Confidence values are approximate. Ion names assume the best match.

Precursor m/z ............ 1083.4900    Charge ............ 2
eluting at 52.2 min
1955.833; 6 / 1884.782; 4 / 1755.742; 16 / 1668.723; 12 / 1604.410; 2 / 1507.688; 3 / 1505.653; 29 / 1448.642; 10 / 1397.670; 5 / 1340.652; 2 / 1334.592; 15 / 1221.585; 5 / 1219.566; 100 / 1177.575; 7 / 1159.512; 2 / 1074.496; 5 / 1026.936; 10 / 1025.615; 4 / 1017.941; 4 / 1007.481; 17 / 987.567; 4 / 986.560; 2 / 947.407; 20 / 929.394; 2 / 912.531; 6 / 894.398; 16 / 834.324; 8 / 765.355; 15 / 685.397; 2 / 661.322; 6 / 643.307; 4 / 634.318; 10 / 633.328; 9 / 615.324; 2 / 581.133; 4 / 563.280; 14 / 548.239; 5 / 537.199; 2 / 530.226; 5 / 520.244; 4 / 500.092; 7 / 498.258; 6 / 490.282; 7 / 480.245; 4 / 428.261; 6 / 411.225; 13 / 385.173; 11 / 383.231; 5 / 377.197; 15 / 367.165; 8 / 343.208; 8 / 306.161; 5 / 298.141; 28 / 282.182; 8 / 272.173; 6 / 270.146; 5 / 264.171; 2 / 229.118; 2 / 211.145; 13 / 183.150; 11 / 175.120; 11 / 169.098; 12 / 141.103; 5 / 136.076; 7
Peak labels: y1 at 175.120, y2 at 306.161, y3 at 377.197, y4 at 563.280, y5 at 634.318, y6 at 765.355, y7 at 894.398, y8 at 1007.481, y10 at 1219.566, y11 at 1334.592, y12 at 1448.642, y13 at 1505.653, y14 at 1668.723, y15 at 1755.742, y16 at 1884.782, y17 at 1955.833, y18++ at 1026.936, b2 at 211.145, b3 at 282.182, b4 at 411.225, b5 at 498.258, b6 at 661.322, b9 at 947.407, y18-H2O++ at 1017.941, b3-H2O at 264.171, b5-H2O at 480.245, b6-H2O at 643.307, b9-H2O at 929.394, a2 at 183.150, a4 at 383.231, a6 at 633.328, precursor-H2O++ at 1074.496, internal-PA-CO at 141.103, internal-PA at 169.098, internal-DI at 229.118, internal-PAE at 298.141, internal-PAES at 385.173, internal-PAESY at 548.239, imm Y at 136.076
Proposed sequence: LPAESYGNDPDIEMAWAMR (prob. 99%)
Chemical formula: C94H140N24O31S2
From protein: Protein PBDC1 (PBDC1, Q9BVG4)
Protein positions: 24-42
Taxon: Homo sapiens
Precursor neutral mass: 2164.965 Da
Order not fixed by the main ion series: P10-D11

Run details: Taxon: Homo sapiens. Ion dissociation was performed by HCD.